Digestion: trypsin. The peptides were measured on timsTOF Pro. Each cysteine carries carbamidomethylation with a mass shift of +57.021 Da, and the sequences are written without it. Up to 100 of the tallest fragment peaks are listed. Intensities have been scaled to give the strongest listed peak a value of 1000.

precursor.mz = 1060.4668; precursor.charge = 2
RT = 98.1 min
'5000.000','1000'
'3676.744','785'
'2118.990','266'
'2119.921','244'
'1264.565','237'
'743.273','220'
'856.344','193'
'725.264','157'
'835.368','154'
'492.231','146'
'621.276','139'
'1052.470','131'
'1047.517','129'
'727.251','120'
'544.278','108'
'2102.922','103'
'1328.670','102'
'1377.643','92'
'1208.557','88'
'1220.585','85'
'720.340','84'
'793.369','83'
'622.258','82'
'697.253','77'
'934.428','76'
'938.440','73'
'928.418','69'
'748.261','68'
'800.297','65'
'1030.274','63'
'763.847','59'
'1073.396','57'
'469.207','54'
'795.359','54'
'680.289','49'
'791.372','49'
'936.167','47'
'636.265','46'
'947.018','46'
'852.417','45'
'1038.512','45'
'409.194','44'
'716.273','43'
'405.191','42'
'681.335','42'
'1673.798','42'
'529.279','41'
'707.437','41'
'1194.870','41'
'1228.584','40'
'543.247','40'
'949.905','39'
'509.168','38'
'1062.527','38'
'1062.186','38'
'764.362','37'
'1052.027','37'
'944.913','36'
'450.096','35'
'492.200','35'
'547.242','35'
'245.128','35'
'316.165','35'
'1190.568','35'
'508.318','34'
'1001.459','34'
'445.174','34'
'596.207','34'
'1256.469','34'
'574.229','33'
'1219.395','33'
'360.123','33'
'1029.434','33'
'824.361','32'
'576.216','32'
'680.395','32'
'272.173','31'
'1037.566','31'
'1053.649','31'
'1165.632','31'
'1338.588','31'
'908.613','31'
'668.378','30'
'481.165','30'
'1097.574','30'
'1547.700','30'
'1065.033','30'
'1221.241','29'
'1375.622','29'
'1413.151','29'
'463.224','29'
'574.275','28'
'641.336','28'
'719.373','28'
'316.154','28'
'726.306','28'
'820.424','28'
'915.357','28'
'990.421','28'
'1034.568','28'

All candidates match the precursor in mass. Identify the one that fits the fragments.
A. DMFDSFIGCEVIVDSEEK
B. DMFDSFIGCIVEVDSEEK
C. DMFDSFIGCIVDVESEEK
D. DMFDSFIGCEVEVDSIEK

The answer is C, DMFDSFIGCIVDVESEEK. b and y ion matches: 10 for A, 12 for B, 14 for C and 8 for D.

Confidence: 99%
Identified fragments: 405.191 = y3; 492.231 = y4; 509.168 = b4; 596.207 = b5; 621.276 = y5; 720.340 = y6; 725.264 = b6-H2O; 743.273 = b6; 835.368 = y7; 856.344 = b7; 928.418 = y16-H2O++; 934.428 = y8; 1047.517 = y9; 1073.396 = b9; 1264.565 = y11; 1377.643 = y12; 2119.921 = precursor